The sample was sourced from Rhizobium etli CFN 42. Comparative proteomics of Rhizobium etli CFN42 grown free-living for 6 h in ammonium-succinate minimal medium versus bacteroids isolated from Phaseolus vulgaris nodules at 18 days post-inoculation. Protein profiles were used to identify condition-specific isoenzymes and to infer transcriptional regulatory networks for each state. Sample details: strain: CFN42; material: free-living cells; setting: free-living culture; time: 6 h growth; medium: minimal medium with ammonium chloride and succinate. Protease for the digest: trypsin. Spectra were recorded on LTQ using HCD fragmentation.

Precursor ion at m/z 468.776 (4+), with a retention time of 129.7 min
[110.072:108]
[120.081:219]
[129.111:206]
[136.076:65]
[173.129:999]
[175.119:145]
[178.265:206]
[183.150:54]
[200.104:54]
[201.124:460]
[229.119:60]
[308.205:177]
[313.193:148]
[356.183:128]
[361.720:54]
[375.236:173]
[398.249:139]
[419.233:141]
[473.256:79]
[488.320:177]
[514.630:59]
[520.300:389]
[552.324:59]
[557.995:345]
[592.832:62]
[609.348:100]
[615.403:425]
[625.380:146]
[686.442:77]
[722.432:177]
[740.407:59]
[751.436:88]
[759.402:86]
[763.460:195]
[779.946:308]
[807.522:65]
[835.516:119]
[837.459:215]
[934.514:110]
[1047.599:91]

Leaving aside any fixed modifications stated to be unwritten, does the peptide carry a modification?
No modifications to list.

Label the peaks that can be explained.
175.119 -> y1; 375.236 -> y3; 488.320 -> y4; 625.380 -> y5; 313.193 -> y5 2+; 740.407 -> y6; 837.459 -> y7; 419.233 -> y7 2+; 751.436 -> y13 2+; 779.946 -> y14 2+; 520.300 -> y14 3+; 557.995 -> y15 3+; 201.124 -> b2; 173.129 -> a2; 110.072 -> Imm-H

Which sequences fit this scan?
SLLGGIRPQLPDHILSR
Reliability: firm, 99%

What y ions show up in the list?
y1, y3, y4, y5, y6, y7, y13, y14 and y15.

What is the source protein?
Methionine import ATP-binding protein MetN (metN, Q2K284), residues 255 to 271.